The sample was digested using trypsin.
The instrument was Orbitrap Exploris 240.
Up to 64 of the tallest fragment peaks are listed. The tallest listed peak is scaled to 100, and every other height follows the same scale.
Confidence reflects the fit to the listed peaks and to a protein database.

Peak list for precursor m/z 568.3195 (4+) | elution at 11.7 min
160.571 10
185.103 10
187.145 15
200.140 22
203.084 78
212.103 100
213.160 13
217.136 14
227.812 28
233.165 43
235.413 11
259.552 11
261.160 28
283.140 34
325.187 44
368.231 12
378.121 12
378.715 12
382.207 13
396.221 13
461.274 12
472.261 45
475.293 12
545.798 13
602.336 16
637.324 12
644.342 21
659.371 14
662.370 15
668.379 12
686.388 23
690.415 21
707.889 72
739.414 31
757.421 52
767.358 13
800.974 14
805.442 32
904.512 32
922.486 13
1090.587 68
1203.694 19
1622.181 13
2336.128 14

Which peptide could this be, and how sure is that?
IFLTPGGAVPNIWVDTKDAKK
Estimated probability: 0.99

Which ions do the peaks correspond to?
- 461.274: y4
- 690.415: y6
- 805.442: y7
- 904.512: y8
- 1090.587: y9
- 545.798: y9^2+
- 602.336: y10^2+
- 707.889: y12^2+
- 472.261: y12^3+
- 261.160: b2
- 475.293: b4
- 686.388: b7
- 757.421: b8
- 668.379: b7-18
- 739.414: b8-18
- 233.165: a2
- 200.140: internal AK
- 212.103: internal PN
- 283.140: internal PGGA
- 325.187: internal PNI
- 382.207: internal AVPN